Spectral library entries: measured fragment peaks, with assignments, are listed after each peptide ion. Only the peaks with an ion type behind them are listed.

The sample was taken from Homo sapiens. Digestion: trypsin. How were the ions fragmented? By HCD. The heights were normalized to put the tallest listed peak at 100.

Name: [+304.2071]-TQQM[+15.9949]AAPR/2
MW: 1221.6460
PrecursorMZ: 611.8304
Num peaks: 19
158.092 2 y1-NH3
175.119 9 y1
255.145 10 y2-NH3
272.171 7 y2
305.214 2 cleaved tag
326.182 2 y3-NH3
343.208 3 y3
406.262 3 b1
414.246 5 y4
497.282 2 y5-CH4SO
506.325 1 a2
534.319 4 b2
579.830 100 precursor-CH4SO(2+)
634.384 4 a3
662.378 6 b3
745.416 2 b4-CH4SO
753.396 2 y7-CH4SO
816.450 4 b5-CH4SO
887.487 4 b6-CH4SO
Chance of being right: 99%

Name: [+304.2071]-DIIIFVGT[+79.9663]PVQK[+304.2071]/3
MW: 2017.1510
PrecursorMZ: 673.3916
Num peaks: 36
120.080 62 imm(F)
169.133 28 internal PV-CO
197.128 9 internal PV
219.149 8 internal FV-CO
247.143 3 internal FV
261.159 5 internal IF
281.679 3 y2-NH3(2+)
290.193 3 y2(2+)
305.213 7 cleaved tag
325.186 5 internal PVQ
388.253 12 y4(2+)
420.240 42 b1
429.771 11 y5-H3PO4(2+)
451.318 44 y1
458.282 28 y6-H3PO4(2+)
505.329 8 a2
533.324 55 b2
561.367 6 y2-H2O
562.350 18 y2-NH3
579.377 58 y2
581.349 4 y8-H3PO4(2+)
618.413 9 a3
640.731 7 precursor-H3PO4(3+)
646.407 100 b3
678.445 20 y3
731.496 6 a4
759.491 93 b4
775.497 21 y4
858.534 7 y5-H3PO4
878.564 6 a5
906.559 50 b5
915.555 20 y6-H3PO4
1005.627 18 b6
1014.626 3 y7-H3PO4
1062.649 5 b7
1145.685 11 b8-H3PO4
Chance of being right: 99%